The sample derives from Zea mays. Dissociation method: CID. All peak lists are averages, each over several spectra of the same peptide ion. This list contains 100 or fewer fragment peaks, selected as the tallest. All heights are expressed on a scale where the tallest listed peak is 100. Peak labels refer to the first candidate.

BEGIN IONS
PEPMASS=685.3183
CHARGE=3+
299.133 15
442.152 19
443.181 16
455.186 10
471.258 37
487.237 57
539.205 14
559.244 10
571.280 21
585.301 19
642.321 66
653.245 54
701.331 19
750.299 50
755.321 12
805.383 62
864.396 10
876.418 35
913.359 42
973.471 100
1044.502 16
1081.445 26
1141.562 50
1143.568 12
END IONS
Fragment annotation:
- y5, 471.258
- y6, 585.301
- y7, 642.321
- y8, 805.383
- y9, 876.418
- y10, 973.471
- y10²⁺, 487.237
- y11, 1044.502
- y12, 1141.562
- y12²⁺, 571.280
- y14²⁺, 701.331
- y17²⁺, 864.396
- b3, 442.152
- b4, 539.205
- b5, 653.245
- b6, 750.299
- b7, 913.359
- b9, 1081.445
- a2, 299.133
Best candidate: YYDPNPYPAPAYGNPGAAR
How sure: firm
Backbone bonds with an ion: 13 of 18